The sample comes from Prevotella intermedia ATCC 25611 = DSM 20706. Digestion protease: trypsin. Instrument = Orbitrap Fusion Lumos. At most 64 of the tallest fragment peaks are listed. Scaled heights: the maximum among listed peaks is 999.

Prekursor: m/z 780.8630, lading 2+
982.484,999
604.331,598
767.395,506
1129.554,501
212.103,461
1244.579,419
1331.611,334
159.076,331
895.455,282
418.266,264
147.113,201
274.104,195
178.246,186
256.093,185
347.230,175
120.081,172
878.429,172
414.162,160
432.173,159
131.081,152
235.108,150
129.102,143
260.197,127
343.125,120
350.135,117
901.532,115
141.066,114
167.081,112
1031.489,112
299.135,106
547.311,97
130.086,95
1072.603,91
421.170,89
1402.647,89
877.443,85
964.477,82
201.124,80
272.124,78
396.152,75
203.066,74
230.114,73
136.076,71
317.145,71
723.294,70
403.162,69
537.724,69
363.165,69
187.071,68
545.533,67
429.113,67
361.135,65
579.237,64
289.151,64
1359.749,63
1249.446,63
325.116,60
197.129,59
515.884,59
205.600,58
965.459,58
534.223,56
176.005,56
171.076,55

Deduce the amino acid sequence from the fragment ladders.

The 2+ precursor at m/z 780.8630 corresponds to a neutral mass of 1559.711 Da.

Take water plus a proton (19.018) as the start and read the y series from the C-terminus:
y1 147.113: +128.095 = K
y2 260.197: +113.084 = L/I
y3 347.230: +87.033 = S
y4 418.266: +71.036 = A
y5 547.311: +129.045 = E
y6 604.331: +57.020 = G
y7 767.395: +163.064 = Y
y8 895.455: +128.060 = Q
y9 982.484: +87.029 = S
y10 1129.554: +147.070 = F
y11 1244.579: +115.025 = D
y12 1331.611: +87.032 = S
y13 1402.647: +71.036 = A
Going from the last y ion to the whole peptide (MH+): 158.07 = a gap that fits A + S, or G + T (order open)

Start at 1.007 (a proton) and follow the b series from the N-terminus:
b2 159.076: +158.069 = a gap that fits A + S, or G + T (order open)
b3 230.114: +71.038 = A
b4 317.145: +87.031 = S
b5 432.173: +115.028 = D
b6 579.237: +147.064 = F

So far the sequence reads [158.069 Da]ASDFSQYGEASLK, with masses in place of the unread parts. L stands for leucine or isoleucine, which have the same mass.

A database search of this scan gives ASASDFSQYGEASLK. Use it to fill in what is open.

- AS: calculated 158.069, observed 158.069
The peptide's calculated mass is 1559.710 Da.

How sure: 99%
Peak labels: 982.484 -> y9+ | 604.331 -> y6+ | 767.395 -> y7+ | 1129.554 -> y10+ | 212.103 -> b3-H2O+ | 1244.579 -> y11+ | 1331.611 -> y12+ | 159.076 -> b2+ | 895.455 -> y8+ | 418.266 -> y4+ | 147.113 -> y1+ | 274.104 -> int ASD | 256.093 -> int ASD-H2O | 347.230 -> y3+ | 120.081 -> immonium F | 878.429 -> y8-NH3+ | 414.162 -> b5-H2O+ | 432.173 -> b5+ | 131.081 -> a2+ | 235.108 -> int FS | 129.102 -> y1-H2O+ | 260.197 -> y2+ | 350.135 -> int SDF | 141.066 -> b2-H2O+ | 299.135 -> b4-H2O+ | 547.311 -> y5+ | 130.086 -> y1-NH3+ | 421.170 -> int ASDF | 1402.647 -> y13+ | 877.443 -> y8-H2O+ | 964.477 -> y9-H2O+ | 201.124 -> int SL | 203.066 -> int SD | 230.114 -> b3+ | 136.076 -> immonium Y | 317.145 -> b4+ | 363.165 -> int FSQ | 187.071 -> int GE | 361.135 -> int SASD | 579.237 -> b6+ | 289.151 -> a4+ | 965.459 -> y9-NH3+